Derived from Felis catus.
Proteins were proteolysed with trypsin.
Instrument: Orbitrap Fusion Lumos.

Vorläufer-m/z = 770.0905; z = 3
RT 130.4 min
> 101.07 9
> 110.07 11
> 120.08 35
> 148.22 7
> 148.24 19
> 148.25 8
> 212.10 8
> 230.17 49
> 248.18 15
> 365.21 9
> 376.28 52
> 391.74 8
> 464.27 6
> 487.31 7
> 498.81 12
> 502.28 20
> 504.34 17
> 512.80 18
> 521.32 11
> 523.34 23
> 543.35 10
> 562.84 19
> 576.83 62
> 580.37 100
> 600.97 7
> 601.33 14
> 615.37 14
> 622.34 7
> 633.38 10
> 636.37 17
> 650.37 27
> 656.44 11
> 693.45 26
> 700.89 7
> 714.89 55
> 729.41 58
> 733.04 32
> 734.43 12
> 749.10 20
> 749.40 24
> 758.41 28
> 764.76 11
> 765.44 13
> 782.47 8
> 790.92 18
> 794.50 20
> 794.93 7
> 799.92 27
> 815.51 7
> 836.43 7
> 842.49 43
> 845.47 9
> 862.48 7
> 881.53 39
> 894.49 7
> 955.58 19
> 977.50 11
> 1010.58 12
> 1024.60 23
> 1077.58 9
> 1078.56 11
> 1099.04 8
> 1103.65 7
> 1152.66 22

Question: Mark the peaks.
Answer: imm. Q 101.07; imm. F 120.08; tag ion 230.17; y_1 376.28; y_2-NH3 487.31; b_3 502.28; y_2 504.34; b_4 615.37; y_3 633.38; b_5 729.41; y_4 734.43; b_6 842.49; y_5-NH3 845.47; y_5 862.48; b_7 955.58; y_6 977.50; y_7 1078.56

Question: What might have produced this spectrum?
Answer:
* (+229.16)-SNALNIIFQTDQTEQK(+229.16) - 99%
Another precursor seems to contribute: (+229.16)-VRPAELEQFESTIGFK(+229.16) (3+), giving y_2 523.34; y_3 580.37; y_4 693.45; b_5 782.47; y_5 794.50; y_6 881.53; y_7 1010.58; b_7 1024.60; b_8 1152.66